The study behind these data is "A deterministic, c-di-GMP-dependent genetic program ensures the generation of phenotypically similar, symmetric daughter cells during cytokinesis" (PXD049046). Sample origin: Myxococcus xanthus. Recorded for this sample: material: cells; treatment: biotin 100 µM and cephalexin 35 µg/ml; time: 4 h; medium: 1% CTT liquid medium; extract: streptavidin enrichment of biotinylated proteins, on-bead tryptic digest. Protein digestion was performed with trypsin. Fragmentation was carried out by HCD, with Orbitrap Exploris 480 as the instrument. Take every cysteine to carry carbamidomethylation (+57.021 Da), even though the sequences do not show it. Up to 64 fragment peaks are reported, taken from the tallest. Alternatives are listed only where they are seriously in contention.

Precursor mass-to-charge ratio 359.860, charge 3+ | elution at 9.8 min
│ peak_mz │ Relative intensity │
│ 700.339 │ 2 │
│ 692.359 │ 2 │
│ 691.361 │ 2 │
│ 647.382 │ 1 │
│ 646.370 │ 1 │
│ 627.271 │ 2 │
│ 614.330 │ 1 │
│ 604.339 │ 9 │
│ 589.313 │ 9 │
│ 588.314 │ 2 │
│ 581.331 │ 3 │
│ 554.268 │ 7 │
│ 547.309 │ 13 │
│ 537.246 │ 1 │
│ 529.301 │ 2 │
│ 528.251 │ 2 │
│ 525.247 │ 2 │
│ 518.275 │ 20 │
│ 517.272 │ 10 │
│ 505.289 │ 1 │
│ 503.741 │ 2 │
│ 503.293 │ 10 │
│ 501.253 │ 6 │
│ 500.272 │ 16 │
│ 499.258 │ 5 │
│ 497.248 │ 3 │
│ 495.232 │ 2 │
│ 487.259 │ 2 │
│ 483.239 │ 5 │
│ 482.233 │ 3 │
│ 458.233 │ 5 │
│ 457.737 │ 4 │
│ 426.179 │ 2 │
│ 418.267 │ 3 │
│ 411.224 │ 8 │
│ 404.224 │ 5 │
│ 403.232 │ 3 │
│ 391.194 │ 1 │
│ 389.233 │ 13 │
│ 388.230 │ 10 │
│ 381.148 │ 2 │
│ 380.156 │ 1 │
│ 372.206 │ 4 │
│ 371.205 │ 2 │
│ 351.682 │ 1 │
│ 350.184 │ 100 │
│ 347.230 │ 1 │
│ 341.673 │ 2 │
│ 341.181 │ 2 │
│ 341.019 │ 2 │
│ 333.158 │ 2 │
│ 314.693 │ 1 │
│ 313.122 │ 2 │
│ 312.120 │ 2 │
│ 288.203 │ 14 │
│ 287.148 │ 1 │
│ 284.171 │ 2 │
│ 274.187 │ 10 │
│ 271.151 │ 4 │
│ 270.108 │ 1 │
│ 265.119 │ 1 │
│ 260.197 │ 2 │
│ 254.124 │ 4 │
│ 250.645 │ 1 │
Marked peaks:
411.224	y3 +YTK
581.331	y5 +GL
271.151	b2 +NR
497.248	b4 +PE
554.268	b5 +G
692.359	y6-18
254.124	b2-17
537.246	b5-17
Best match: NRPEGLYTK
Assignment confidence: strong
Modified residues: none
Molecular formula: C47H76N14O15
Calculated mass: 1076.5615 Da
Share of listed intensity explained: 9%
Backbone bonds with an ion: 4 of 8
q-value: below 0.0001
Precursor neutral mass: 1076.558 Da
Order not shown by the fragments: N1-R2, P3-E4, Y7-K9